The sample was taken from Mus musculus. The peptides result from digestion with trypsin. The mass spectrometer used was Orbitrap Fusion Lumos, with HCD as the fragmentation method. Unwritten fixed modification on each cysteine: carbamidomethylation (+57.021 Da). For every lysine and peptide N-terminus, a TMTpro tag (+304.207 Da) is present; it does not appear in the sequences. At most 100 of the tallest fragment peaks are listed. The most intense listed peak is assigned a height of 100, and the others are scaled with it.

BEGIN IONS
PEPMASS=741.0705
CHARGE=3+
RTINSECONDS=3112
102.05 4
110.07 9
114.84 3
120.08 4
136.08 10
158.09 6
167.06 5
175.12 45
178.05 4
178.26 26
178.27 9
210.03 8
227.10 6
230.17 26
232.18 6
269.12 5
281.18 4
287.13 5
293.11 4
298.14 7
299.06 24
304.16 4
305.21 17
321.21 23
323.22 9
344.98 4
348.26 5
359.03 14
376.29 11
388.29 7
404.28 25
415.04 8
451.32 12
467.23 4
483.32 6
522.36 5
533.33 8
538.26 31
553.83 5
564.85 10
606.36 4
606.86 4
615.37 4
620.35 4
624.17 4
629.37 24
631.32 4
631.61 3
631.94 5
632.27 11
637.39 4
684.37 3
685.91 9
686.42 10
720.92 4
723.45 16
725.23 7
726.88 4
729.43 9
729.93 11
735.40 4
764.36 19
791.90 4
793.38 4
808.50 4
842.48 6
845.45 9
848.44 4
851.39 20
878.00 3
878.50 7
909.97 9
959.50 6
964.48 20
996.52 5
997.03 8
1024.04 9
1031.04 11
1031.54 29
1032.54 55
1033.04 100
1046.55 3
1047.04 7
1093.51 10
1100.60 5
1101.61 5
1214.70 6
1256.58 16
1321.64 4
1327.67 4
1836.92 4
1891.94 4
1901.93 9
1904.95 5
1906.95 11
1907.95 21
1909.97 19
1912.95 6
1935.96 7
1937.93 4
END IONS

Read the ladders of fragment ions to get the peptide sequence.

The precursor at m/z 741.0705, charge 3+, has a neutral mass of 2220.190 Da.

From the C-terminus, the y series, with water plus one proton (19.018) as its origin:
y1 175.12: +156.10 = R
y2 304.16: +129.04 = E
y3 467.23: +163.07 = Y
y4 538.26: +71.03 = A
y6 764.36: +226.10 = perhaps E + P (order unknown)
y7 851.39: +87.03 = S
y8 964.48: +113.09 = L/I
y9 1093.51: +129.03 = E
y10 1256.58: +163.07 = Y
From the last y ion to the whole peptide (MH+): 964.62 = unidentified residues

b fragments, read from the N-terminus, starting with one proton (1.007):
b1 404.28: +403.27 = V with the terminal +304.21
b2 533.33: +129.05 = E

Given the precursor mass, the b ion at 533.33 and the y ion at 1256.58 break bonds that are 432.29 apart: K(+304.21)

Sequence with mass gaps: VEKYELS<226.10>AYER. I and L are not distinguished.

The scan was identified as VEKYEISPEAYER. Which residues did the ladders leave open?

PE weighs 226.095, for the gap of 226.10.
Total: 2220.192 Da calculated, 2220.190 Da from the precursor.

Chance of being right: 99%
Peak identities: y1 175.12; y2 304.16; y3 467.23; y4 538.26; y6 764.36; y7 851.39; y8 964.48; y9 1093.51; y10 1256.58; b1 404.28; b2 533.33; b3++ 483.32; b4++ 564.85; b5++ 629.37; b6++ 685.91; b7++ 729.43; b9++ 842.48; b10++ 878.00; y1-NH3 158.09; y2-NH3 287.13; b7-NH3++ 720.92; a1 376.29; parent-NH3+++ 735.40; PEA internal 298.14; immonium E 102.05; immonium Y 136.08; intact tag 305.21; b6++ isotope 686.42; b7++ isotope 729.93; b10++ isotope 878.50